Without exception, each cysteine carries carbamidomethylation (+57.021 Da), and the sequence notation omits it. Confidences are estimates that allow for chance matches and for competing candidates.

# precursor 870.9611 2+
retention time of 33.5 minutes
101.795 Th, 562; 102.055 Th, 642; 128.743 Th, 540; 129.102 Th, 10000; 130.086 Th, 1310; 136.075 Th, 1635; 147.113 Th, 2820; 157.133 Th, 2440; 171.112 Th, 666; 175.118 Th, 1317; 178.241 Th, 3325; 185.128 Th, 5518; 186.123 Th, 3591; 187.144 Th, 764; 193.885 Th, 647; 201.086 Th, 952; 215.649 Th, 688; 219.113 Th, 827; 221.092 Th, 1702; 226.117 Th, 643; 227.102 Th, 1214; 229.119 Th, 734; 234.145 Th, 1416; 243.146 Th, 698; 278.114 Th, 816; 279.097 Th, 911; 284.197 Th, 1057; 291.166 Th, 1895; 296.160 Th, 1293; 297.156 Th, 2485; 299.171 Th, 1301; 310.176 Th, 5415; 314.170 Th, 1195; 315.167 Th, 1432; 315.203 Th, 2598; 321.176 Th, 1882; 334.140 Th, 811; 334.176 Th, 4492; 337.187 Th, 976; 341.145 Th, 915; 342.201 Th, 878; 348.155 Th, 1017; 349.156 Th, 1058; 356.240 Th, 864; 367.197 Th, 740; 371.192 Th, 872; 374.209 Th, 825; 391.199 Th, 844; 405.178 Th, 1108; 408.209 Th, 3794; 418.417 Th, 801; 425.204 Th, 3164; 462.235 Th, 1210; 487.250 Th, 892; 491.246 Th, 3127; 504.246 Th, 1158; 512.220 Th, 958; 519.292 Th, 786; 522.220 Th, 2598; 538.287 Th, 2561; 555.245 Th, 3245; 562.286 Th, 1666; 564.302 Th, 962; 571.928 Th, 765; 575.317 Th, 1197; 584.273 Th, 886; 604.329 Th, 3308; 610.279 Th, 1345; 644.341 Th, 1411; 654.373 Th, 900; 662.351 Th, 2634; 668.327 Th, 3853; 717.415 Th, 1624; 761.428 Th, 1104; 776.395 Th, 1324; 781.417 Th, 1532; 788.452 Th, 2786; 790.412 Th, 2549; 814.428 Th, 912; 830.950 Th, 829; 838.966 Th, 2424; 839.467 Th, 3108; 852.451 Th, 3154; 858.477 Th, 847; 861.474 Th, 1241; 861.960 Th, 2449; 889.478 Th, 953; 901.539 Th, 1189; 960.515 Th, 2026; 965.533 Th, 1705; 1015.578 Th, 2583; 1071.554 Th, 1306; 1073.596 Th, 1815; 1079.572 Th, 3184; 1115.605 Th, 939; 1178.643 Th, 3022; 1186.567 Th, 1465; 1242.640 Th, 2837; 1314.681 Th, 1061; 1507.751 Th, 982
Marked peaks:
147.113 y1 +K
234.145 y2 +S
321.176 y3 +S
408.209 y4 +S
555.245 y5 +M(ox)
668.327 y6 +I
781.417 y7 +I
852.451 y8 +A
965.533 y9 +L
1079.572 y10 +N
1242.640 y11 +Y
814.428 y15²⁺
185.128 b2 +LA
314.170 b3 +E
371.192 b4 +G
662.351 b6 +KY
776.395 b7 +N
889.478 b8 +L
960.515 b9 +A
1073.596 b10 +I
129.102 y1-H2O
130.086 y1-NH3
491.246 y5-CH4SO
604.329 y6-CH4SO
717.415 y7-CH4SO
788.452 y8-CH4SO
901.539 y9-CH4SO
1015.578 y10-CH4SO
1178.643 y11-CH4SO
296.160 b3-H2O
644.341 b6-H2O
157.133 a2
838.966 parent-CH4SO²⁺
861.960 parent-H2O²⁺
297.156 int EGK-H2O
299.171 int NLA
315.167 int EGK
374.209 int IIM(ox)
391.199 int YNL
462.235 int YNLA
519.292 int KYNL
102.055 immonium E
136.075 immonium Y
839.467 parent-CH4SO²⁺ isotope
Candidates:
- LAEGKYNLAIIM(ox)SSSK, confident, 99%
Mods: oxidation on M12
Elemental formula: C76H129N19O25S
Monoisotopic mass: 1739.9128 Da
Precursor error: -2.9 ppm
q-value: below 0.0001
Measured neutral mass: 1739.908 Da
Stretches of unproven order: none

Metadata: Taxonomy: Prevotella intermedia ATCC 25611 = DSM 20706. Sample details: strain: ATCC 25611; medium: brain-heart infusion and tryptic soy broth with hemin, vitamin K and cysteine; time: 24 h growth. The peptides result from digestion with trypsin. Acquisition instrument: Orbitrap Fusion Lumos.